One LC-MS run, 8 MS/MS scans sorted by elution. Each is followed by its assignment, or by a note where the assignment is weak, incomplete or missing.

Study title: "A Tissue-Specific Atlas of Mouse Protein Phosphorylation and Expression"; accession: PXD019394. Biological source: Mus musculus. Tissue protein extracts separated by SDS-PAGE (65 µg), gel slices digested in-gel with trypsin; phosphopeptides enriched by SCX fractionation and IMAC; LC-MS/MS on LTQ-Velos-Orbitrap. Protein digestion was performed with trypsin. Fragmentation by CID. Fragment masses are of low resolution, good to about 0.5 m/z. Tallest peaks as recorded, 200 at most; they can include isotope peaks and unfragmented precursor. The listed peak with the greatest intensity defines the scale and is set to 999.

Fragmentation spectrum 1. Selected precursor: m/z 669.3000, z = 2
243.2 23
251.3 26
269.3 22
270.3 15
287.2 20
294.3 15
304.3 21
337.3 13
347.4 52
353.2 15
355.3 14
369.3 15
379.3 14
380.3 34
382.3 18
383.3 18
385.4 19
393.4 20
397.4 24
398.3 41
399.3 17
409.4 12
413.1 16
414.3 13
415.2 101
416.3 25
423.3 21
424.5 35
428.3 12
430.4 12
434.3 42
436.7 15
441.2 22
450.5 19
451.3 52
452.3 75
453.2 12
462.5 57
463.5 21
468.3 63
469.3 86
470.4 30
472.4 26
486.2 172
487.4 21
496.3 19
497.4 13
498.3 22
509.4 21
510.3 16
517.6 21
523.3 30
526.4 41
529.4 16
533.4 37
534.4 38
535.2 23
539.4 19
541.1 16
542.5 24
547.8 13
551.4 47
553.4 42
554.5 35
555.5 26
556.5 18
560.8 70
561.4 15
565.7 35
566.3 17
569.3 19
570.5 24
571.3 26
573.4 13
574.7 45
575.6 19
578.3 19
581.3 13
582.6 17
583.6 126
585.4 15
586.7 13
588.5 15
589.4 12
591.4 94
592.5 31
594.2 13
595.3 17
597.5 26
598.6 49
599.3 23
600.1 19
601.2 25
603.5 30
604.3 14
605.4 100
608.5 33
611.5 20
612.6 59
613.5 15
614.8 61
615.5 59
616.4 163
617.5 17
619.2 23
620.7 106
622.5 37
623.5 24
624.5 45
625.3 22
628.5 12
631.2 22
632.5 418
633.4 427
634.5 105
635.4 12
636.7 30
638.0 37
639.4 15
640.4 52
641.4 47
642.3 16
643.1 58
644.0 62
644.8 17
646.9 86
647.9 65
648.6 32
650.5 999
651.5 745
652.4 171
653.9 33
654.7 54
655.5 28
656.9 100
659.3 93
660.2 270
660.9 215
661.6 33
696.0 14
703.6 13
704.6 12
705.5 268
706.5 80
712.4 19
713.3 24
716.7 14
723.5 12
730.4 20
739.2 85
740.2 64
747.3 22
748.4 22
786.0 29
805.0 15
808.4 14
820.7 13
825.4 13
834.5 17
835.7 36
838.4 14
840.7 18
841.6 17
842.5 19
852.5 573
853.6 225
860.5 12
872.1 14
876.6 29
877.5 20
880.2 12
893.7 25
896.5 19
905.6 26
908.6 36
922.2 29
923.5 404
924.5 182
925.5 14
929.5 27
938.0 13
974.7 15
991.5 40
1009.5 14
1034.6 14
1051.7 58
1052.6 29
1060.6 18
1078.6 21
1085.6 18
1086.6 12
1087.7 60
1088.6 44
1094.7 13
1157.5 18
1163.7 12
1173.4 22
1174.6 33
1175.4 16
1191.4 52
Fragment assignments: y5 at 591.4, y6 at 705.5, y7 at 852.5, y8 at 923.5, y9 at 1051.7, y10++ at 583.6, b4 at 415.2, b5 at 486.2, b6 at 633.4, b9 at 991.5, y2-NH3 at 243.2, b3-H2O at 269.3, b4-NH3 at 398.3, b5-H2O at 468.3, b5-NH3 at 469.3, b7-NH3 at 730.4, b11-NH3 at 1174.6, a6 at 605.4, precursor-H2O++ at 660.2, b4 isotope at 416.3, b5-NH3 isotope at 470.4, b5 isotope at 487.4, y5 isotope at 592.5, b6 isotope at 634.5, y6 isotope at 706.5, y7 isotope at 853.6, y8 isotope at 924.5, y9 isotope at 1052.6, b11-NH3 isotope at 1175.4
Shortlist: {"N(deam)GNQAFNEDSLK": "low, 60%", "NGN(deam)QAFNEDSLK": "very low, 30%", "NGNQ(deam)AFNEDSLK": "very low, 5%"}

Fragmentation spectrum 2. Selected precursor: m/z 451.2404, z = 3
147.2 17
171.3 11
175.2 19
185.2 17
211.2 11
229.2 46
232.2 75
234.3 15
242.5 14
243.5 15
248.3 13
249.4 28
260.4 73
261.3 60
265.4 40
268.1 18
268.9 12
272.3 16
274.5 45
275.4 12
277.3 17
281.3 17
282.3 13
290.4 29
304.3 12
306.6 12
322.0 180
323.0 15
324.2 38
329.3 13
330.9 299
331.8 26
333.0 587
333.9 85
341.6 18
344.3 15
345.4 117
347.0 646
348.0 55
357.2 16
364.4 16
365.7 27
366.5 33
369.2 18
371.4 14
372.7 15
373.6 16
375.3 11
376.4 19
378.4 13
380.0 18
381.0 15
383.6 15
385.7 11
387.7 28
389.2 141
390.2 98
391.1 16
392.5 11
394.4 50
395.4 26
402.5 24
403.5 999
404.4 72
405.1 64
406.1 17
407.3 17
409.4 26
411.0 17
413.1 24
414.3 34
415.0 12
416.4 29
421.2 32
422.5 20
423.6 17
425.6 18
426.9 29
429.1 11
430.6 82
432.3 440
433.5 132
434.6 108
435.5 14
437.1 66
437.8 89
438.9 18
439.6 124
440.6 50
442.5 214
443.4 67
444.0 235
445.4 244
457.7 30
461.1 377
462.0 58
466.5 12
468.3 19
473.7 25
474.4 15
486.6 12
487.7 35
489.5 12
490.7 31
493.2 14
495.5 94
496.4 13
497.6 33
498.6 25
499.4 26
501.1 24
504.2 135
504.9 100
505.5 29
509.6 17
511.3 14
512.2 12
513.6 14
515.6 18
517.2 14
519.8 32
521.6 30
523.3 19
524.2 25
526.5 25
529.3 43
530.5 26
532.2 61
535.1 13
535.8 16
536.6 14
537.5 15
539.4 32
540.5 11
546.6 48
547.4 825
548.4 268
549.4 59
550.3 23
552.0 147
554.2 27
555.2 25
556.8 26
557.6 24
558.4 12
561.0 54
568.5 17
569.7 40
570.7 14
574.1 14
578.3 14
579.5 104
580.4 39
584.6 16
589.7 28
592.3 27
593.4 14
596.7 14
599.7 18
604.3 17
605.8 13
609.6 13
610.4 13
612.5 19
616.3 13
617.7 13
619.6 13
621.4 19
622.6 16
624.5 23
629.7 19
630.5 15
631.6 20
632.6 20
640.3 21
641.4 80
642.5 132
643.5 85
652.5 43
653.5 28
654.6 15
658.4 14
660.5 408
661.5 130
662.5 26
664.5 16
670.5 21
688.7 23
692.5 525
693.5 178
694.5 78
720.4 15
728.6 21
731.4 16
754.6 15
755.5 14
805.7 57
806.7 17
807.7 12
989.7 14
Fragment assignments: y4 at 416.4, y5 at 547.4, y6 at 660.5, b2 at 232.2, b4 at 432.3, b6 at 692.5, b6++ at 347.0, b7++ at 403.5, b4-H2O at 414.3, b9-H2O++ or y9-H2O++ at 495.5, precursor-H2O+++ at 445.4, b4 isotope at 433.5, y5 isotope at 548.4, y6 isotope at 661.5, b6 isotope at 693.5
Shortlist: {"C(cam)ALSLFLMAVNI": "medium, 80%"}

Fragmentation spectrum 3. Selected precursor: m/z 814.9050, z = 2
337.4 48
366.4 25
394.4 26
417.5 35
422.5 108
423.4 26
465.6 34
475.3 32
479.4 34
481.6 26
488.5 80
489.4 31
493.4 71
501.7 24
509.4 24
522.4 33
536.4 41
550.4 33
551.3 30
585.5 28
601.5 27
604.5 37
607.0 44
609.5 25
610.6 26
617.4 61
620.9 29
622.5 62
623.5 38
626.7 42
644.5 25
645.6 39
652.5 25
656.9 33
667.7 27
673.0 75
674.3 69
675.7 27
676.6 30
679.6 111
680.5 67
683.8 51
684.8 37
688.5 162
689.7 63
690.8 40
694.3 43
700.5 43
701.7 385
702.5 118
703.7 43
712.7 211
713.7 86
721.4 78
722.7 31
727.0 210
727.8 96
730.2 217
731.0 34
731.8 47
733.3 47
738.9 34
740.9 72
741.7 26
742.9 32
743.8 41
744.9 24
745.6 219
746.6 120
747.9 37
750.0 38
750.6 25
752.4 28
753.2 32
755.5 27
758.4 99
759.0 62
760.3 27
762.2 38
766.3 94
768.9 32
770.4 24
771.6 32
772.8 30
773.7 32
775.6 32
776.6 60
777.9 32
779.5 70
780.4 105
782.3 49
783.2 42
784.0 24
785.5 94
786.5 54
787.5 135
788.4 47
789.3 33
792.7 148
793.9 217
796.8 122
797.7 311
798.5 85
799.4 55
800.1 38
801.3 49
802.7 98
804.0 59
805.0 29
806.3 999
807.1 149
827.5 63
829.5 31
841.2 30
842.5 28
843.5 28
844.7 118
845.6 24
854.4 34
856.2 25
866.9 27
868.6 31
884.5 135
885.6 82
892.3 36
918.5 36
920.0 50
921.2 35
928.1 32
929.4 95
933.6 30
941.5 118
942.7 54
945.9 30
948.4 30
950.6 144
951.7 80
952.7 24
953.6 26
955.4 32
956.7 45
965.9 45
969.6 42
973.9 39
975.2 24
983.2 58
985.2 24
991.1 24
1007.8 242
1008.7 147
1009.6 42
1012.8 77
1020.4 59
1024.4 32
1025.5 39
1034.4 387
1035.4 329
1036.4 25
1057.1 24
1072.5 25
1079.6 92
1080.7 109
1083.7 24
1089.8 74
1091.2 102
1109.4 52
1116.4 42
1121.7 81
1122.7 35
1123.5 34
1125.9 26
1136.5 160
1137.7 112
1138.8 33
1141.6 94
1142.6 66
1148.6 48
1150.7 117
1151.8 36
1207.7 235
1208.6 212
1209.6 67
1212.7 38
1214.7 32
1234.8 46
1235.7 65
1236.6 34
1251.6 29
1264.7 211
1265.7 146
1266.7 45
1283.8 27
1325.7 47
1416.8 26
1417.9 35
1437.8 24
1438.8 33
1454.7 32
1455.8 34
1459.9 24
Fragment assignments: none
Shortlist: no peptide assigned

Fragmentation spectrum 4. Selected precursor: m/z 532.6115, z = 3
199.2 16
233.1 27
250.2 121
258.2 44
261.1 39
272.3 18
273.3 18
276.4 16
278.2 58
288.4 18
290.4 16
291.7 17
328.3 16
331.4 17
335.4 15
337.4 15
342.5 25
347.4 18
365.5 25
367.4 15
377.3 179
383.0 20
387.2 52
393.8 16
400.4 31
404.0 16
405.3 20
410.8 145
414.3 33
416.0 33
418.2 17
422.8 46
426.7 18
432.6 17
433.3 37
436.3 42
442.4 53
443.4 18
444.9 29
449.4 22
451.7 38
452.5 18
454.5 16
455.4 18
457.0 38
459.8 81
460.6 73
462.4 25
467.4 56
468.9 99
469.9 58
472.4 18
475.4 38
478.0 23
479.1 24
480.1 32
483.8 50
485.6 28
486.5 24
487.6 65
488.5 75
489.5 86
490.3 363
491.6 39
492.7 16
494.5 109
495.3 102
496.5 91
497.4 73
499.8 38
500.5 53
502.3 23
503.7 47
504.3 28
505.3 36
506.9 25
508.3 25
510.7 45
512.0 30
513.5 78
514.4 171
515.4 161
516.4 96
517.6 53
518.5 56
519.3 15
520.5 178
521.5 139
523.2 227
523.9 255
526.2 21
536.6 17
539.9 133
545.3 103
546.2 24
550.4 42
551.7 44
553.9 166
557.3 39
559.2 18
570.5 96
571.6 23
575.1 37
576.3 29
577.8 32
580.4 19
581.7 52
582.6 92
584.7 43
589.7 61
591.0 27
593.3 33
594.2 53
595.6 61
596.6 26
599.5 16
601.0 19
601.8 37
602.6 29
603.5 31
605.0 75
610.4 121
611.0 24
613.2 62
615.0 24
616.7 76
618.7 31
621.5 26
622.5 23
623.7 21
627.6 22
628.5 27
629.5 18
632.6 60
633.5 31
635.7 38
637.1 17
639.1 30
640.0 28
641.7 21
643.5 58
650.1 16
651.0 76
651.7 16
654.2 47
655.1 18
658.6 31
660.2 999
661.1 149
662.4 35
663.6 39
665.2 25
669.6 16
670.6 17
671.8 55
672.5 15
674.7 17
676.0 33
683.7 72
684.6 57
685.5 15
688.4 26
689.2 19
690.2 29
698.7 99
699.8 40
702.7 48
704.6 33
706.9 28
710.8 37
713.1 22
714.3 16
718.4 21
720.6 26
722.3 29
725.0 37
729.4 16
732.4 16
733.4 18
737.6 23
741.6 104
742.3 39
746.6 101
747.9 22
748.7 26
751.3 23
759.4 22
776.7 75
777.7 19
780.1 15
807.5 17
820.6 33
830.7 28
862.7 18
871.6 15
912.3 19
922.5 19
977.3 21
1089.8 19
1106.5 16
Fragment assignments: y3 at 377.3, y4 at 490.3, y5 at 603.5, y7++ at 410.8, y9++ at 523.9, y11++ at 660.2, y12++ at 741.6, b2 at 278.2, b4 at 550.4, b7++ at 468.9, b9++ at 553.9, b10++ at 610.4, b7-H2O++ at 459.8, a2 at 250.2
Shortlist: {"NYSK(cam)LLC(cam)GLLSDR": "fairly high, 85%"}
Backbone bonds with an ion: 8 of 12

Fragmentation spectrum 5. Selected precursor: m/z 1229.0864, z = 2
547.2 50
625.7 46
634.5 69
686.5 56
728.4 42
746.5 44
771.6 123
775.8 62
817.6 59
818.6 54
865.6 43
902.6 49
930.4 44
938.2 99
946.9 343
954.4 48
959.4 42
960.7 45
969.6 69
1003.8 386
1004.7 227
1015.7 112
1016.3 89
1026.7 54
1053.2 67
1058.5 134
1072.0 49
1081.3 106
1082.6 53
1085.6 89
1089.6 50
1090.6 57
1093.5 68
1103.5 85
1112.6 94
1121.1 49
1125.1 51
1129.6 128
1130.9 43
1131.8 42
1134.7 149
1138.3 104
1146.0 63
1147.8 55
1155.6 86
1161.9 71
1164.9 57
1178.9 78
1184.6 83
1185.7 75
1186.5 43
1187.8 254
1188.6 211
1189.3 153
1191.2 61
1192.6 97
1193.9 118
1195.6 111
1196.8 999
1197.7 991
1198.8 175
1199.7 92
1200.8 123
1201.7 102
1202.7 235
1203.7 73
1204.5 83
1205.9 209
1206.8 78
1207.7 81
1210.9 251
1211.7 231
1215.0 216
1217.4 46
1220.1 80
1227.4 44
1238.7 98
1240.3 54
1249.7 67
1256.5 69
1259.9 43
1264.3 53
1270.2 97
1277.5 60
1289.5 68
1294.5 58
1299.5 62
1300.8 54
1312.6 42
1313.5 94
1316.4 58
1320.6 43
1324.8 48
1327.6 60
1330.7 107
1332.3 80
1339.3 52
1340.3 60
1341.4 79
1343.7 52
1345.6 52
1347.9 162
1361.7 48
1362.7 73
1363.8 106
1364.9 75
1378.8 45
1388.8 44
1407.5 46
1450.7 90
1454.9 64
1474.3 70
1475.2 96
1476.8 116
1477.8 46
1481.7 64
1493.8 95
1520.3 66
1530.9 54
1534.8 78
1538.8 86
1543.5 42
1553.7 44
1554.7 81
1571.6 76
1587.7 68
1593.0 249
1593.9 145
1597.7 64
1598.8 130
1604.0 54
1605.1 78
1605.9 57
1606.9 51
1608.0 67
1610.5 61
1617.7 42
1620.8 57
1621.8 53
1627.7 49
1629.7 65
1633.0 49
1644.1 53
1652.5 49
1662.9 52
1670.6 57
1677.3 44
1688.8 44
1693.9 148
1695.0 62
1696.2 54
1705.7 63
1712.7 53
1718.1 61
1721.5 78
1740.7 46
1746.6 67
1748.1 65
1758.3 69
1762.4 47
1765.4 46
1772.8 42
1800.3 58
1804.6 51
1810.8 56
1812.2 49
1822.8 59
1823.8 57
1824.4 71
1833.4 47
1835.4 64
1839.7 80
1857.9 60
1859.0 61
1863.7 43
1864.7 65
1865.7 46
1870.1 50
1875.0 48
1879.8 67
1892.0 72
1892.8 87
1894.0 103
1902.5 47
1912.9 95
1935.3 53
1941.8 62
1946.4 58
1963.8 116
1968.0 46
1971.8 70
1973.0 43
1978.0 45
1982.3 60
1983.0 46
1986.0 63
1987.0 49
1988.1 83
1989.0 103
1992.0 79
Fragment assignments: y5 at 634.5, y6 at 771.6, y7 at 902.6, y8 at 1015.7, y9 at 1129.6, y10 at 1200.8, y11 at 1363.8, y13 at 1593.0, y14 at 1693.9, y16++ at 946.9, y17++ at 1003.8, y19++ at 1134.7, b10 at 1093.5, b12 at 1327.6, b14 at 1554.7, b16 at 1822.8, y17-H2O at 1988.1, b5-H2O at 547.2, b11-H2O at 1238.7, y10 isotope at 1201.7, y11 isotope at 1364.9, y13 isotope at 1593.9, y14 isotope at 1695.0, b16 isotope at 1823.8, y17-H2O isotope at 1989.0
Shortlist: {"STM(ox)DNPTTTQYANLMHNFILK as its M+1 isotope": "high, 99%"}
Backbone bonds with an ion: 12 of 20

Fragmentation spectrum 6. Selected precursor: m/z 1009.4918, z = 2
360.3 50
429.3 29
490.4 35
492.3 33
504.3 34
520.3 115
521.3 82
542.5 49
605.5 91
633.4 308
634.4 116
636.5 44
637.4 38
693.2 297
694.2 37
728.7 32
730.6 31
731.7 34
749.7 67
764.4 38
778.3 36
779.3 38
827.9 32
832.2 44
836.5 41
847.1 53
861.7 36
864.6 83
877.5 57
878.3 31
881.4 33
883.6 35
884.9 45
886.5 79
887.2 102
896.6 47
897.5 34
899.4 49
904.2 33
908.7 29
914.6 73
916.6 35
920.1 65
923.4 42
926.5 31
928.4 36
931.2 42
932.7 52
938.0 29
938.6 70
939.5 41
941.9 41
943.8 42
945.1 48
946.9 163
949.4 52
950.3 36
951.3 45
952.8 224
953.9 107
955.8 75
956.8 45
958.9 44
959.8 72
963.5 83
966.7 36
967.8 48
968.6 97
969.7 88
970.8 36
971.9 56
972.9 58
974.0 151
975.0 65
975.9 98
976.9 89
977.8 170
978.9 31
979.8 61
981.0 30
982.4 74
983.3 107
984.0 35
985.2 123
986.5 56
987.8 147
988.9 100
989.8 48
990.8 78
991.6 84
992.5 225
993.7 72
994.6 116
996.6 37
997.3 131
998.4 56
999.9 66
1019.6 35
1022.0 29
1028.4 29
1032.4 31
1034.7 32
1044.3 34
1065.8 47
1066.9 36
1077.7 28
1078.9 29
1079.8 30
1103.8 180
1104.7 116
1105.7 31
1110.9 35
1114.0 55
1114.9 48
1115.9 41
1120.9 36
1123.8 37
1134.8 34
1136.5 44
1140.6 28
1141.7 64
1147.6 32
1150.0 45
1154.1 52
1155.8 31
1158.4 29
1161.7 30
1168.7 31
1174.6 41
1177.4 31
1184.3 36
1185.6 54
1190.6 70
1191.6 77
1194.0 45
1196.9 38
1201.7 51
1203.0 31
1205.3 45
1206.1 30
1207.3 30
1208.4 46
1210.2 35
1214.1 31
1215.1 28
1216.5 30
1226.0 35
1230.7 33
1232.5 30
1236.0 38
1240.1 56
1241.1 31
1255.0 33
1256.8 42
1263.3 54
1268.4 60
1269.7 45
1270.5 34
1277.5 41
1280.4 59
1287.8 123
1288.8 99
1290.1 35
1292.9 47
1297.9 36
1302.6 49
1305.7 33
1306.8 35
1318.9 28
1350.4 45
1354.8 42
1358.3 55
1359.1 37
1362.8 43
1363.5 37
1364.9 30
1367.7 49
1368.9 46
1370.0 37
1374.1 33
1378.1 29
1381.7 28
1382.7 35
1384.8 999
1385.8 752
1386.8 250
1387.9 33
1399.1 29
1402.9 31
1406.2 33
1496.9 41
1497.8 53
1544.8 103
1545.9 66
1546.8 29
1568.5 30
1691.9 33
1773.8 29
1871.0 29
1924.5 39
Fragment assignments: y5 at 636.5, y9 at 1103.8, y11 at 1287.8, y12 at 1384.8, y12++ at 693.2, y13 at 1544.8, y14 at 1691.9, y16++ at 952.8, b5 at 633.4, b8 at 914.6, b10 at 1140.6, b12 at 1381.7, b13 at 1496.9, b16 at 1871.0, y11-H2O at 1269.7, b8-H2O at 896.6, b9-NH3 at 994.6, a5 at 605.5, b5 isotope at 634.4, b8-H2O isotope at 897.5, y9 isotope at 1104.7, y11 isotope at 1288.8, y12 isotope at 1385.8, y13 isotope at 1545.9
Shortlist: {"IPDFC(cam)PPSPEQIDQFVK as its M+1 isotope": "high, 99%"}
Backbone bonds with an ion: 10 of 16

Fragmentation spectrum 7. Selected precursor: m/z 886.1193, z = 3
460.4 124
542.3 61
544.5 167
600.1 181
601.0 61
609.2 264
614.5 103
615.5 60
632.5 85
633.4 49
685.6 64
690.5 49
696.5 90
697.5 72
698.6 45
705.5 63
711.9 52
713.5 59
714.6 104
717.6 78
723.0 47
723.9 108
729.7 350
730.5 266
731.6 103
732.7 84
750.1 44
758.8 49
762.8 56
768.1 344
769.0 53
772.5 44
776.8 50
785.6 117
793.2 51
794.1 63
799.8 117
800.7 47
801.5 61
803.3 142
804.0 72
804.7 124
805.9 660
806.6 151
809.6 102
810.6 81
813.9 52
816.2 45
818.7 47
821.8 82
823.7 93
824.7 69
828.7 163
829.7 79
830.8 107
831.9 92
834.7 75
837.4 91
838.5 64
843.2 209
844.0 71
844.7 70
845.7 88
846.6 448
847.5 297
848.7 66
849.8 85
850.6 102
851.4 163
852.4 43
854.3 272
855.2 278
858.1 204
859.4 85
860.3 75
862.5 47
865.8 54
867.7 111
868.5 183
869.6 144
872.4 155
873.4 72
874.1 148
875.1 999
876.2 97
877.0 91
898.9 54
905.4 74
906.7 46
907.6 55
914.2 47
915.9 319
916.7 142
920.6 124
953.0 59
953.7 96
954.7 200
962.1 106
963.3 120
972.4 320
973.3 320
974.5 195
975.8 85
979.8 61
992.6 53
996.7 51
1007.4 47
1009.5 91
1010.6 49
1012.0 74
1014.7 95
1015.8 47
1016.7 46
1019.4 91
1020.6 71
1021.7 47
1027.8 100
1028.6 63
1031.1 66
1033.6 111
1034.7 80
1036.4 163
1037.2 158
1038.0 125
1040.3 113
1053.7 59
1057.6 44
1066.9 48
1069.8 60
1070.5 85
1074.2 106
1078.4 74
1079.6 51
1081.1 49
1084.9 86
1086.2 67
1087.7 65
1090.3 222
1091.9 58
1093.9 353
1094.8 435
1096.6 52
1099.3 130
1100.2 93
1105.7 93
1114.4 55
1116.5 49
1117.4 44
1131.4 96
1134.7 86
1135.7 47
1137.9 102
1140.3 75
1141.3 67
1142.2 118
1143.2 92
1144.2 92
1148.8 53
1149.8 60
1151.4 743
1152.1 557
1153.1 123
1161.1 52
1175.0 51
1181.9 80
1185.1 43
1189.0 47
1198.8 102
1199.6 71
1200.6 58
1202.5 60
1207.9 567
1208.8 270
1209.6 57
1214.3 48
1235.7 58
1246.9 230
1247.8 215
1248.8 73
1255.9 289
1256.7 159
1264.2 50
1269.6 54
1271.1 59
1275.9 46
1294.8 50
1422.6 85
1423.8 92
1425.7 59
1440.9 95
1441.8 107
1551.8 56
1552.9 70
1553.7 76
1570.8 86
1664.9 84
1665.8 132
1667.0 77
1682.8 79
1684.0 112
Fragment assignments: y4 at 460.4, y7 at 846.6, y9 at 1087.7, y9++ at 544.5, y15++ at 915.9, y16++ at 972.4, y17++ at 1036.4, y18++ at 1093.9, y19++ at 1151.4, y19+++ at 768.1, y20++ at 1207.9, y20+++ at 805.9, b13++ at 785.6, b14 at 1682.8, b18++ at 1099.3, y12++ or y18+++ at 729.7, y7 isotope at 847.5
Shortlist: {"ELINN(deam)ELSHFLEEIKEQEVVDK": "low, 55%", "ELIN(deam)NELSHFLEEIKEQEVVDK": "very low, 35%"}

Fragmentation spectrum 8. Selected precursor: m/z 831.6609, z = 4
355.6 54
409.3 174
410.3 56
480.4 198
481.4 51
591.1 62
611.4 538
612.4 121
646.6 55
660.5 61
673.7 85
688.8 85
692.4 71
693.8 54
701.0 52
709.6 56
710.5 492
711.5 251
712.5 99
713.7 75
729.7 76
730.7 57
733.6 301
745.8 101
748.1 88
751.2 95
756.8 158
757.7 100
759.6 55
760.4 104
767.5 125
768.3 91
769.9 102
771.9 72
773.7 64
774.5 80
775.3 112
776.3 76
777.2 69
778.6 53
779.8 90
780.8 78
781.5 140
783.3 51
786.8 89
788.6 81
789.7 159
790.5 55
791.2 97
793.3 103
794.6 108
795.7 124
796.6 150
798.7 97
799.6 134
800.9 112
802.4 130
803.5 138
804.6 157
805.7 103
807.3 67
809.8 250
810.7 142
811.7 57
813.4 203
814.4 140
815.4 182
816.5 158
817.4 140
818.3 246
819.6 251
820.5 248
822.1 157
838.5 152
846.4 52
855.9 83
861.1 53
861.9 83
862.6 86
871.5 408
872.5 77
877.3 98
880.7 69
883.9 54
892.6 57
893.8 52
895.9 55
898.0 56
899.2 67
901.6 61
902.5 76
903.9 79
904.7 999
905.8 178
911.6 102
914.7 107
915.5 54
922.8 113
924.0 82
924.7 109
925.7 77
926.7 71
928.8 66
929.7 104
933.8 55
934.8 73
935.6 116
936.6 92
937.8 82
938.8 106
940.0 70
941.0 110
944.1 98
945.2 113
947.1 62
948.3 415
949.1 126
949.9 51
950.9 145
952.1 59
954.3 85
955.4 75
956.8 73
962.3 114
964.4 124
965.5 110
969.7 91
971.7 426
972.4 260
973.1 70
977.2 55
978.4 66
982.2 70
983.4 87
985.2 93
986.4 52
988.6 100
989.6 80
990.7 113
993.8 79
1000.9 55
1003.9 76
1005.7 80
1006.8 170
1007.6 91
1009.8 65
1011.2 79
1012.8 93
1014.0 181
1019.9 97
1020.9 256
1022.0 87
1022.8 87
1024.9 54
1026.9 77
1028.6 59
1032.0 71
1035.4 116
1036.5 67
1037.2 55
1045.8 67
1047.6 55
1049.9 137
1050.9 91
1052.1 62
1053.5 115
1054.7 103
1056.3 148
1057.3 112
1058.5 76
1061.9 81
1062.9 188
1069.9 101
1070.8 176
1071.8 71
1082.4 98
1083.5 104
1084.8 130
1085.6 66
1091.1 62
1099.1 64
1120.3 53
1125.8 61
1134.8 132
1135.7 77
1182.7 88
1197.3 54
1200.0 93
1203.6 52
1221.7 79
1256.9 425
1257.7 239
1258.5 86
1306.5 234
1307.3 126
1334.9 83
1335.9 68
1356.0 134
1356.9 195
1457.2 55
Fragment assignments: y3 at 409.3, y4 at 480.4, y5 at 611.4, y6 at 710.5, y8 at 924.7, y9 at 1053.5, b12 at 1221.7, b13 at 1334.9, b20++ at 1070.8, b22++ at 1134.8, b24++ at 1256.9, b25++ at 1306.5, b26++ at 1356.0, b10-H2O at 988.6, b19++ or b10 at 1006.8, y3 isotope at 410.3, y4 isotope at 481.4, y5 isotope at 612.4, y6 isotope at 711.5, y8 isotope at 925.7, b10-H2O isotope at 989.6, b13 isotope at 1335.9
Shortlist: {"TYAGVVSSQLSQLPQHSIDQGAEDVVMAFSR as its M+3 isotope": "very low, 35%", "TYAGVVSSQLSQLPQHSIDQ(deam)GAEDVVMAFSR as its M+2 isotope": "very low, 35%", "TYAGVVSSQ(deam)LSQLPQHSIDQGAEDVVMAFSR as its M+2 isotope": "very low, 15%", "TYAGVVSSQLSQLPQ(deam)HSIDQGAEDVVMAFSR as its M+2 isotope": "very low, 5%"}